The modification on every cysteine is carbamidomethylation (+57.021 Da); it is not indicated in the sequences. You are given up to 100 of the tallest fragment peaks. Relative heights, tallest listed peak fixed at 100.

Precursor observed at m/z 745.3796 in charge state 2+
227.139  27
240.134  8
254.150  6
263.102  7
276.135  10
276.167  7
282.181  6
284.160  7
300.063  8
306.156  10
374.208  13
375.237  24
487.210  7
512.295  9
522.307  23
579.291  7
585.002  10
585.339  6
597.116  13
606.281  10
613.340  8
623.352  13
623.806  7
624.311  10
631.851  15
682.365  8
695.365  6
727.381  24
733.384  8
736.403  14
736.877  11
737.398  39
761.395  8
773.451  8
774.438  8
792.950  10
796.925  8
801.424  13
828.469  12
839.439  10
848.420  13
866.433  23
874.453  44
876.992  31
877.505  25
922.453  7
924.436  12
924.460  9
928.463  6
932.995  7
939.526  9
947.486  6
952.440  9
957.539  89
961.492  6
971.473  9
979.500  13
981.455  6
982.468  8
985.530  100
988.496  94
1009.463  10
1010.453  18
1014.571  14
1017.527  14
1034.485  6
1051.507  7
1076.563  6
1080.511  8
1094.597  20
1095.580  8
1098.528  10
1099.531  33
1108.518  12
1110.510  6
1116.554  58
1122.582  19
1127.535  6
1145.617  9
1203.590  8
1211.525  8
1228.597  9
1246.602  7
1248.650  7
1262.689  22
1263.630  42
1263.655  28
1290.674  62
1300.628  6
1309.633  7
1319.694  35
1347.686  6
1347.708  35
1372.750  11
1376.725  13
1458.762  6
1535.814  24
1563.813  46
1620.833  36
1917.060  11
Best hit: (ac)-ALFQNFNTHSLR (secure)
Modified residues: acetylation on the N-terminus
Molecular formula: C67H100N20O19
Share of listed intensity explained: 26%
Observed mass: 1488.745 Da
Order not fixed by the main ion series: S10-R12
Peak assignments:
* 375.24 = y3
* 512.30 = y4
* 613.34 = y5
* 727.38 = y6
* 874.45 = y7
* 988.50 = y8
* 1116.55 = y9
* 1263.63 = y10
* 1376.73 = y11
* 227.14 = b2
* 374.21 = b3
* 971.47 = y8-NH3
* 1099.53 = y9-NH3
* 1246.60 = y10-NH3
* 623.81 = y10-NH3^2+
* 736.88 = prec-NH3^2+
* 624.31 = y10-NH3^2+ M+1

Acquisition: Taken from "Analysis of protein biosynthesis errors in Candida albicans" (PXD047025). The specimen is from Candida albicans. Recorded for this sample: strain: T0; genotype: wild type; material: cells; medium: YPD; time: exponential phase (OD 1.0-1.5). Cleaved with trypsin. Tandem mass spectra were obtained on Q Exactive.